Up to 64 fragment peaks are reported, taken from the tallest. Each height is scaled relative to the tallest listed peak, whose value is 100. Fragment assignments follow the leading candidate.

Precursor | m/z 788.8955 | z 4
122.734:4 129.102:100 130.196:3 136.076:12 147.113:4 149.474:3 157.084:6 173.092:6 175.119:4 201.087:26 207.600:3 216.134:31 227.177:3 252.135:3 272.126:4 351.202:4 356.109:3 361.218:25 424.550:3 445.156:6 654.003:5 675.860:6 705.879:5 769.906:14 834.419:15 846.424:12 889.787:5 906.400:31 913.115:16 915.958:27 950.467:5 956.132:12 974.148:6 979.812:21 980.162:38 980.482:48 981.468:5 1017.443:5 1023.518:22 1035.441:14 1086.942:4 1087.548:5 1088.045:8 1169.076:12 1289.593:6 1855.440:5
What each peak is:
  175.119 y1+
  361.218 y3+
  769.906 y14++
  834.419 y15++
  915.958 y16++
  1023.518 y18++
  1087.548 y19++
  1169.076 y20++
  846.424 y22+++
  913.115 y24+++
  956.132 y25+++
  979.812 y26+++
  216.134 b2+
  136.076 immonium Y
  1088.045 y19++ 13C
Proposed peptide: SKAEAESLYQSKYEELQITAGRHGDSVR
Probability correct: 90%
Next best: nothing close
Mods: none; Precursor mass error: -0.2 ppm; Backbone bonds with an ion: 12 of 27; Protein match: Keratin, type II cytoskeletal 1 (KRT1, P04264); Observed mass: 3151.553 Da; Order not shown by the fragments: S1-K2, A5-E6, S7-L8, S11-K12, E15-D25, S26-V27

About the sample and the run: This one is from Homo sapiens. Sample details: material: peripheral blood mononuclear cells; treatment: inflammatory stimulation plus dexamethasone; extract: nuclear proteins; method: Q Exactive LC-MS/MS. Proteins were subjected to digestion with trypsin. The peptide ions were fragmented by HCD.